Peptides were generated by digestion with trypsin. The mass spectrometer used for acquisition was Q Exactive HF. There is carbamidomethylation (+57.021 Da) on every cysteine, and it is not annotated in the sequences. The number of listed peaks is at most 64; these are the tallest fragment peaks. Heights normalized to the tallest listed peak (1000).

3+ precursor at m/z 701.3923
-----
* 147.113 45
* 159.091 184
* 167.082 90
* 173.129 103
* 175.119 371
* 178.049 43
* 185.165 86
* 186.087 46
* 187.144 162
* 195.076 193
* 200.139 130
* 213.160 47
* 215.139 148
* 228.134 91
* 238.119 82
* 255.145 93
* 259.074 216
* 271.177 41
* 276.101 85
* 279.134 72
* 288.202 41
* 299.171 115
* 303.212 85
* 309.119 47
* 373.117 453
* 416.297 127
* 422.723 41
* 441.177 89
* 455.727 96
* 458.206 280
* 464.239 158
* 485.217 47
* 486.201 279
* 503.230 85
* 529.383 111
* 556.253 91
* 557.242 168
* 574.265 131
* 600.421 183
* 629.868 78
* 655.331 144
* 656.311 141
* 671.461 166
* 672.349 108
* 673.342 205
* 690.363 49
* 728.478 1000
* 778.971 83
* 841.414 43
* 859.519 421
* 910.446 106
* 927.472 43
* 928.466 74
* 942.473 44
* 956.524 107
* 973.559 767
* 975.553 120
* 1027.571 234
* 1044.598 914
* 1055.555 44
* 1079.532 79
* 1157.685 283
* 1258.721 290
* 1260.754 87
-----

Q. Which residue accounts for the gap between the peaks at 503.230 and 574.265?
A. Spacing 71.035 -> alanine (A), residue mass 71.037.

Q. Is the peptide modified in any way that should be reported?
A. Yes. Present: oxidation on M2 and carbamylation on K7.

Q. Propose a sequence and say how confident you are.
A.
  QM[Oxidation]NIAVK[Carbamyl]TIANMGAALIKR, 90%

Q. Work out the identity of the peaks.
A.
y1	175.119
y2	303.212
y3	416.297
y4	529.383
y5	600.421
y6	671.461
y7	728.478
y8	859.519
y9	973.559
y10	1044.598
y11	1157.685
y12	1258.721
y12^2	629.868
b2	276.101
b4	503.230
b5	574.265
b6	673.342
b7^2	422.723
y3-NH3^2	200.139
y9-NH3	956.524
y10-NH3	1027.571
b2-NH3	259.074
b3-NH3	373.117
b4-H2O	485.217
b4-NH3	486.201
b5-H2O	556.253
b5-NH3	557.242
b6-H2O	655.331
b6-NH3	656.311
b8-H2O	927.472
b8-NH3	928.466
b8-H2O^2	464.239
int(AN)	186.087
int(TI-CO)	187.144
int(TI)	215.139
int(NI)	228.134
int(VK[Carbamyl])	271.177
int(NIA)	299.171

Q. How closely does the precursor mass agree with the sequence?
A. The mass error is +2.4 ppm, as the calculated m/z is 701.3906.

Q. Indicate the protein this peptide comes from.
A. Vitellogenin domain-containing protein (DPMN_192633, A0A9D4BFA6), residues 510 to 528.

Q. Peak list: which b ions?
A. b2, b4, b5, b6 and b7.